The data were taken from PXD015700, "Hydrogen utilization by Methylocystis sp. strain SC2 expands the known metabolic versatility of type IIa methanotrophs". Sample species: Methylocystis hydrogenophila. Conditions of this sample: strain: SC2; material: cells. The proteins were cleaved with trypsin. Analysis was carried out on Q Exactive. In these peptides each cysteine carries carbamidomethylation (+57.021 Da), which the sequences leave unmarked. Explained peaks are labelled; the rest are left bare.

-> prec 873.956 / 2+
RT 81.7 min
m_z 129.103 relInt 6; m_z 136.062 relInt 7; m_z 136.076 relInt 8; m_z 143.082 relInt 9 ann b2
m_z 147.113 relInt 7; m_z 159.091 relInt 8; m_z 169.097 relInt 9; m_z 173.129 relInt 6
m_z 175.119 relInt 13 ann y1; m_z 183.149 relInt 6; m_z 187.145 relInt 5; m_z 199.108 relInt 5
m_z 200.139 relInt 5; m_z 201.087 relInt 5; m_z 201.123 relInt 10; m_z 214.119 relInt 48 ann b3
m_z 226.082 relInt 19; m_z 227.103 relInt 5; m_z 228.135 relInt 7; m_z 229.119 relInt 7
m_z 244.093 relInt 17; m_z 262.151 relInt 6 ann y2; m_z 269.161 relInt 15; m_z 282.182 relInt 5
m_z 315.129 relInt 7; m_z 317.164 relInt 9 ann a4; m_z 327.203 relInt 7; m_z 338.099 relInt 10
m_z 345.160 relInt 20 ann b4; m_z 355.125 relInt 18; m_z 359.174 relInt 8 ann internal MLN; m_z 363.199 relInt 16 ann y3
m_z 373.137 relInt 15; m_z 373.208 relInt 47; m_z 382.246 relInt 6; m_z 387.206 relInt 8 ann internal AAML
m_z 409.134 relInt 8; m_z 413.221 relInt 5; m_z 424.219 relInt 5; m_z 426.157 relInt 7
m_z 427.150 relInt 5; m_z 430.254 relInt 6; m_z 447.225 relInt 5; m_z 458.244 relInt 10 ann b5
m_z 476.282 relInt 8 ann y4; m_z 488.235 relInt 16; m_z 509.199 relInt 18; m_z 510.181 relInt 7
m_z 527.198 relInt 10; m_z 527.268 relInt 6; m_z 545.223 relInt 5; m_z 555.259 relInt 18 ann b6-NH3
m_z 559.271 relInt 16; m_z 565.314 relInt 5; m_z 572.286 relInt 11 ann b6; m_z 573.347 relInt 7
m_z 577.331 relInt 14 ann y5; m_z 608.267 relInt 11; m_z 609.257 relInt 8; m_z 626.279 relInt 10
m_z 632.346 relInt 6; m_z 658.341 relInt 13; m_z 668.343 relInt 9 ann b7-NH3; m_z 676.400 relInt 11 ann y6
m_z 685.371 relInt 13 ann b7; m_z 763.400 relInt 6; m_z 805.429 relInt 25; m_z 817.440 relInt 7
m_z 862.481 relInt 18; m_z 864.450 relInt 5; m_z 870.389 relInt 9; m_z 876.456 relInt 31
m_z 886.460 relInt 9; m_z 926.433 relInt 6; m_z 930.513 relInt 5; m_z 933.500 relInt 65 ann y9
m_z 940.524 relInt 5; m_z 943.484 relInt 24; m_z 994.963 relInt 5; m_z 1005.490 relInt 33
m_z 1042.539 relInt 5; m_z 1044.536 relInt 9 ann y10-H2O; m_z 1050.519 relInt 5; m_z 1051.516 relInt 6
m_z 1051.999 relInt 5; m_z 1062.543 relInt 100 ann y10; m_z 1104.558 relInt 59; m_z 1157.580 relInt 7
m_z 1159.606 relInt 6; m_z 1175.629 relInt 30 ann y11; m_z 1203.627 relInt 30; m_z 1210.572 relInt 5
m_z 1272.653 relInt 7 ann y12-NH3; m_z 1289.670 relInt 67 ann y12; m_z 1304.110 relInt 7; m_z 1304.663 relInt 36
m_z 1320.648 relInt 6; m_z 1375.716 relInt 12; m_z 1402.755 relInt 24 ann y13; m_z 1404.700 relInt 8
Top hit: AAAMLNIEGAEVTITSR
Match confidence: 0.99
Next best: -
Modified residues: none; Formula: C73H127N21O26S; Protein match: MtdA bifunctional protein (mtdA, A0A9W6GWW8); Protein positions: 134-150; Observed mass: 1745.897 Da